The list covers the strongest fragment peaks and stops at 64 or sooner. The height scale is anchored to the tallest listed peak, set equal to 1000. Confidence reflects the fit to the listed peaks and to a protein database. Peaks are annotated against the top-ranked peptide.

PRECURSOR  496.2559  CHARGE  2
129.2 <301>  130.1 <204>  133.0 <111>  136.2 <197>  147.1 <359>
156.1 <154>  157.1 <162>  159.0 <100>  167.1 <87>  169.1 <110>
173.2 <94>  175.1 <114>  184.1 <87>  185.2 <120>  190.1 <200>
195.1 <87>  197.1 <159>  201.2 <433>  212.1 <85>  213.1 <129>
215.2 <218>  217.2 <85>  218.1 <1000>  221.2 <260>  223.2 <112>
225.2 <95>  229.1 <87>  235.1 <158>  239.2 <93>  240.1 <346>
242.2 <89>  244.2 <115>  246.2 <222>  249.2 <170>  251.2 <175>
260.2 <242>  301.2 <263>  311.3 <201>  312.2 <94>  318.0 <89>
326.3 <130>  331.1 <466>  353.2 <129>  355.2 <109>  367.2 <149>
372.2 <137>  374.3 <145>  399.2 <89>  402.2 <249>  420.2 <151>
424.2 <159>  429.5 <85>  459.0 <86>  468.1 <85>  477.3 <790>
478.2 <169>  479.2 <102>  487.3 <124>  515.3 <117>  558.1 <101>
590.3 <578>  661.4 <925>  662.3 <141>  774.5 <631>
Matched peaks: 147.1 is y1 +K, 260.2 is y2 +I, 420.2 is y3 +C(cam), 477.3 is y4 +G, 239.2 is y4 2+, 590.3 is y5 +L, 661.4 is y6 +A, 774.5 is y7 +L, 218.1 is b2 +GC(cam), 331.1 is b3 +L, 515.3 is b5 +AL, 129.2 is y1-H2O, 242.2 is y2-H2O, 190.1 is a2, 402.2 is b4 or y3-H2O, 478.2 is y4 13C, 662.3 is y6 13C
Proposed peptide: GC(cam)LALGC(cam)IK
Posterior probability: 0.99
PTMs: carbamidomethylation on C2 and carbamidomethylation on C7
Elemental formula: C41H74N12O12S2
Monoisotopic mass: 990.4991 Da
Mass error: -1.8 ppm
Cleavages seen: 7 of 8
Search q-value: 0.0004
From protein: Rho family-interacting cell polarization regulator 1 (RIPOR1, Q6ZS17)
Taxon: Homo sapiens
Cleavage: one end was not made by the enzyme
Residues whose order the peaks leave open: G1-C2

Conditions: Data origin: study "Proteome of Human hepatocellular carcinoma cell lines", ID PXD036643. The analysed material came from Homo sapiens. Recorded for this sample: run type: fraction series; strain: HCCLM3; material: cultured cells; health: hepatocellular carcinoma; medium: DMEM with 10% fetal bovine serum; extract: whole-cell lysate tryptic peptides, high-pH reversed-phase fractionated; fraction: 4. The protein sample was treated with trypsin for digestion. Setup: Q Exactive HF, HCD. Low-resolution MS/MS; allow 0.5 m/z on fragment masses.